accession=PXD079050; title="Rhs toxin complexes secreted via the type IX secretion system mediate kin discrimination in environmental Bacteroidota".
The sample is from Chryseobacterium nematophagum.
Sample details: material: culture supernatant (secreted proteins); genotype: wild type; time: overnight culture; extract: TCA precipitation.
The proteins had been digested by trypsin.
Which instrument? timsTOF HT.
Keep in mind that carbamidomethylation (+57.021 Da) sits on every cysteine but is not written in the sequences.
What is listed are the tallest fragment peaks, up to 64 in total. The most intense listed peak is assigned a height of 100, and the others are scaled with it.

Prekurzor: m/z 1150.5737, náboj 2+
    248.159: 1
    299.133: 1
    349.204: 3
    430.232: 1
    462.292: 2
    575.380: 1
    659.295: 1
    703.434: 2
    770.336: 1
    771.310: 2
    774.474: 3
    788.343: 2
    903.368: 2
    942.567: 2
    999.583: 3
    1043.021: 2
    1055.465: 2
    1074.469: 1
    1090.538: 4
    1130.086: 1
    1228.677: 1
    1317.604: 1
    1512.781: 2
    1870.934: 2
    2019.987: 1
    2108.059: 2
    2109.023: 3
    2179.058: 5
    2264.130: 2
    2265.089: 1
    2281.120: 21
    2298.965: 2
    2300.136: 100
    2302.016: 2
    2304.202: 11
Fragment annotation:
- 248.159: y2 +TK
- 349.204: y3 +T
- 462.292: y4 +I
- 575.380: y5 +L
- 703.434: y6 +Q
- 774.474: y7 +A
- 942.567: y9 +PA
- 999.583: y10 +G
- 1512.781: y15
- 1870.934: y18 +NDE
- 1043.021: y20^2+ +TI
- 430.232: b4
- 659.295: b6 +ND
- 788.343: b7 +E
- 903.368: b8 +N[Deamidated]
- 299.133: b3-18
- 770.336: b7-18
- 771.310: b7-17
- 1055.465: b10-18
- 2300.136: precursor
Proposed sequence: TNTINDEN[Deamidated]GINNGPAAQLITTK (prob. 95%)
Modified residues: deamidation on N8
Chemical formula: C95H158N28O38
Monoisotopic mass: 2299.1292 Da
Precursor mass error: +1.6 ppm
Share of listed intensity explained: 69%
Organism: Chryseobacterium nematophagum
Observed mass: 2299.133 Da
Stretches of unproven order: T1-N2, T3-I4, N5-D6, G9-N12, P14-A15, T21-K22